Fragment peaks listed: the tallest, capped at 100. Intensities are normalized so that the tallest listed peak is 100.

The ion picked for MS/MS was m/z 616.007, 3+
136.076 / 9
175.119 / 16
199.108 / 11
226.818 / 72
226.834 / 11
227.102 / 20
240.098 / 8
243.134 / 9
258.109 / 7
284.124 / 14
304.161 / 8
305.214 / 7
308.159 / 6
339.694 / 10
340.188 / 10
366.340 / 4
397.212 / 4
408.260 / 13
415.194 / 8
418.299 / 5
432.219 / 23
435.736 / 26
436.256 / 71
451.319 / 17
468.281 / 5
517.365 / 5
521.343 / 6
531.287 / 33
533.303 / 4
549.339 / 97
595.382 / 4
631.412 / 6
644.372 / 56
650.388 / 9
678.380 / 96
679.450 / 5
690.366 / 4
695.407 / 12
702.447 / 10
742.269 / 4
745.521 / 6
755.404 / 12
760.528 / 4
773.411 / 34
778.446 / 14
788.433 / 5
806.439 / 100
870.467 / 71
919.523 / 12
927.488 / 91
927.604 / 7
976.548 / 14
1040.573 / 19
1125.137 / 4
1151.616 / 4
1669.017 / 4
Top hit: [TMTpro]-MLEQLGPELVQER
Assignment confidence: 0.70
Not ruled out: [TMTpro]-MIEQLGPELVQER (prob. 0.30)
These differ only by I and L, which have the same mass.
Neutral mass: 1844.999 Da
Assignments (top candidate):
mz,ion
806.439,b4
549.339,b2
678.380,b3
927.488,y8
870.467,y7
436.256,b1
644.372,y5
773.411,y6
531.287,y4
435.736,y7++
432.219,y3
227.102,int PE
1040.573,y9
175.119,y1
284.124,int GPE
976.548,b6
778.446,a4
408.260,a1
755.404,y6-H2O
919.523,b5
199.108,int PE-CO
340.188,int PEL
650.388,a3
243.134,int LE
240.098,int EQ-H2O
415.194,y3-NH3
304.161,y2
258.109,int EQ
305.214,tag ion
521.343,a2
788.433,b4-H2O

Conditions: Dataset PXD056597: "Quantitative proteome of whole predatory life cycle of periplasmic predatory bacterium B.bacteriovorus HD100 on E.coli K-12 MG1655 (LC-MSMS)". Taxonomy: Bdellovibrio bacteriovorus HD100. The sample: strain: HD100 and K-12 MG1655; material: cell pellet; genotype: wild type; medium: Ca/HEPES buffer. The peptides come from proteins digested with trypsin. MS used: Orbitrap Fusion Lumos.